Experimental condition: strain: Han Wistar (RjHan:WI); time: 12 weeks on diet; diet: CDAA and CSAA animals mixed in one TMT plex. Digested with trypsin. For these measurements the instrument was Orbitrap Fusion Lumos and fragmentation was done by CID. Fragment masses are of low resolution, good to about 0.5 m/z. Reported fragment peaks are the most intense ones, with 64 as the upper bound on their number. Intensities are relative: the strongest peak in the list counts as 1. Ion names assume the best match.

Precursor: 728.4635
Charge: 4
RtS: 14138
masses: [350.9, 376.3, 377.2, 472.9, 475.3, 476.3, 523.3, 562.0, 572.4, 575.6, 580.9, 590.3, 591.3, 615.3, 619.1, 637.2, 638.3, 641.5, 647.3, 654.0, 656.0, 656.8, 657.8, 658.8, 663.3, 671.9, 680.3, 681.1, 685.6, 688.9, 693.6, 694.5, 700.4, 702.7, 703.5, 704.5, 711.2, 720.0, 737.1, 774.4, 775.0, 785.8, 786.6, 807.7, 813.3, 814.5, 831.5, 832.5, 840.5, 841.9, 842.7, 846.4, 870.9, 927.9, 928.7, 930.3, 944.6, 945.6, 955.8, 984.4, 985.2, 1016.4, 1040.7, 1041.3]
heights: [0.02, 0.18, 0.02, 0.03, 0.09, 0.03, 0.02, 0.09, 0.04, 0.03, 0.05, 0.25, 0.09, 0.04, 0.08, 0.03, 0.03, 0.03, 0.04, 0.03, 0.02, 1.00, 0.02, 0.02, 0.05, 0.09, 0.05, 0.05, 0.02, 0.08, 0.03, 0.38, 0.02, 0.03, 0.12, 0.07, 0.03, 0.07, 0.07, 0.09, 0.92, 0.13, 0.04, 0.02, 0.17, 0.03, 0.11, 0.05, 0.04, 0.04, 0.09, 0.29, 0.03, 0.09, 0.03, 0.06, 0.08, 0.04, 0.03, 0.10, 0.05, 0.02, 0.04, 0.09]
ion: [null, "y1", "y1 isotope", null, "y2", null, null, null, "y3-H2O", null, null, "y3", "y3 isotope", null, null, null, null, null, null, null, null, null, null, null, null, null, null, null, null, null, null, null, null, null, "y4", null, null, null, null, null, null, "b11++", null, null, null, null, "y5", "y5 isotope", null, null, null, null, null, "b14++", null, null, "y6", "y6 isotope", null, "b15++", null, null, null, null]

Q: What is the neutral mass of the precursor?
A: Taking the proton mass 1.00728 off the m/z and then multiplying by 4 gives 2909.825 Da.

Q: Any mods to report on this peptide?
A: Yes, it bears a TMT 6/10/11-plex tag on the N-terminus, a TMT 6/10/11-plex tag on K1 and a TMT 6/10/11-plex tag on K21.

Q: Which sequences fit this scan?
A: [TMT6plex]-K[TMT6plex]LPPGPTPLPIIGNILQIDVK[TMT6plex]
Confidence in the match: very high
Lower-ranked matches: none